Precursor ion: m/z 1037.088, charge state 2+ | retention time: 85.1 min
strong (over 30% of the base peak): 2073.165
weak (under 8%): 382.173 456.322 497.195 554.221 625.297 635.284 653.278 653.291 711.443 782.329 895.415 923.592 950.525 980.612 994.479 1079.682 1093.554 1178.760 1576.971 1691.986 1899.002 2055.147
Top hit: [Gln->pyro-Glu]-QAQADGVELVVGPLEKPLVK (confidence 0.99)
Modifications: cyclisation to pyroglutamate on the N-terminus | Calculated mass: 2072.1518 Da | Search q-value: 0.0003 | Residues the ladder does not order: Q1-A4, P13-K16, P17-K20
Fragment assignments:
  382.173 b4
  456.322 y4
  497.195 b5
  554.221 b6
  625.297 a7
  635.284 b7-H2O
  653.291 b7
  782.329 b8
  895.415 b9
  923.592 y8
  980.612 y9
  994.479 b10
  1079.682 y10
  1093.554 b11
  1178.760 y11
  1576.971 y15
  1691.986 y16
  2073.165 parent

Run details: Peptides were generated by digestion with trypsin. What were the spectra measured on? timsTOF HT.